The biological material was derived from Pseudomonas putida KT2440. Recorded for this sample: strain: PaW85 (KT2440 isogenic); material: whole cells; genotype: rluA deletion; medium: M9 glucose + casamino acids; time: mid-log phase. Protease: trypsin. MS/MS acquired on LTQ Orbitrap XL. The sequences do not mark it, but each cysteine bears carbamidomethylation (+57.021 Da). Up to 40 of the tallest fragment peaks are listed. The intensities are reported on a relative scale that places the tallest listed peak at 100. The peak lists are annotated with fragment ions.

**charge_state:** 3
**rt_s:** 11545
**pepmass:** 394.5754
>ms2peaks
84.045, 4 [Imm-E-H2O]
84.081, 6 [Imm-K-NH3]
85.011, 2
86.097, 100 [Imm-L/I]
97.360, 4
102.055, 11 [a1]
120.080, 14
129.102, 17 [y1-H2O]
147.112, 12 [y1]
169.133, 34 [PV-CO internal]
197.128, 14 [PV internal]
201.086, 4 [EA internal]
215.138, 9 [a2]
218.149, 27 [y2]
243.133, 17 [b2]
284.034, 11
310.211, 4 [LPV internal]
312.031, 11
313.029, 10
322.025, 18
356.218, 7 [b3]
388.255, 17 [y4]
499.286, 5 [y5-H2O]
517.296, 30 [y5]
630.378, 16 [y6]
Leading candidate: ELLPVLEAVAK - very strong, 99%
PTMs: none
Chemical formula: C55H96N12O16
Theoretical neutral mass: 1180.7067 Da
Matched intensity: 83%
Backbone bonds with an ion: 7 of 10
Measured neutral mass: 1180.704 Da